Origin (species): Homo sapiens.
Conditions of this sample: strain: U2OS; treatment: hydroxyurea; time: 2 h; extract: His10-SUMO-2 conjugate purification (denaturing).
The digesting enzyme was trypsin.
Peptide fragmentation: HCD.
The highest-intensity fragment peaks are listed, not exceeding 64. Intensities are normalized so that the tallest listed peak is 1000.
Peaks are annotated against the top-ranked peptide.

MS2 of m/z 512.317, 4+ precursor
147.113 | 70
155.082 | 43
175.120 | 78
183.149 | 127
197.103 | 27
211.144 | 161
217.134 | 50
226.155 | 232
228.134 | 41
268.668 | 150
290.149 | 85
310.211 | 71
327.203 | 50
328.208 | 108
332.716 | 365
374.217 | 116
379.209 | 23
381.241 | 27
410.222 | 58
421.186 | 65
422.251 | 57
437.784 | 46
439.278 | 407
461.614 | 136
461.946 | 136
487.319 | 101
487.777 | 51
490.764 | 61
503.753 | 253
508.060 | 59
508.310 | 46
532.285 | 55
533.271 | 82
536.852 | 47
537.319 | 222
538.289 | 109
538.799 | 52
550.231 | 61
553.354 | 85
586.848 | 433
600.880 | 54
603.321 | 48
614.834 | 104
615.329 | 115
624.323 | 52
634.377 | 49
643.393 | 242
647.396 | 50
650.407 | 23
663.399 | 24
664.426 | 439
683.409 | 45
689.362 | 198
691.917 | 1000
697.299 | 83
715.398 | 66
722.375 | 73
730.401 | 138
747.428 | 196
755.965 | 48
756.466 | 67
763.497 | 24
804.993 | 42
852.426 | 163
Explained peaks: [(175.12, "y_1"), (747.43, "y_6"), (374.22, "y_6^2"), (487.78, "y_8^2"), (537.32, "y_9^2"), (586.85, "y_10^2"), (643.39, "y_11^2"), (691.92, "y_12^2"), (461.61, "y_12^3"), (755.97, "y_13^2"), (439.28, "b_4"), (268.67, "b_5^2"), (664.43, "b_6"), (332.72, "b_6^2"), (381.24, "b_7^2"), (437.78, "b_8^2"), (487.32, "b_9^2"), (536.85, "b_10^2"), (600.88, "b_11^2"), (730.40, "y_6-NH3"), (634.38, "y_11-H2O^2"), (683.41, "y_12-NH3^2"), (197.10, "b_2-NH3"), (422.25, "b_4-NH3"), (647.40, "b_6-NH3"), (508.06, "p-NH3^4"), (155.08, "int. GP"), (183.15, "int. PL-CO"), (211.14, "int. PL"), (226.16, "int. PK"), (228.13, "int. VQ"), (310.21, "int. PLV"), (327.20, "int. VVQ"), (461.95, "y_12^3 13C"), (508.31, "p-NH3^4 13C"), (756.47, "y_13^2 13C")]
Proposed sequence: RGPKPKPLVVQVPTFARR
Estimated confidence: confident
Modified residues: none
Elemental formula: C94H160N30O21
Theoretical neutral mass: 2045.2374 Da
Explained intensity: 71%
Bonds covered: 10 of 17
Protein match: E3 SUMO-protein ligase CBX4 (CBX4, O00257)
Residues the ladder does not order: R1-K4, P13-R17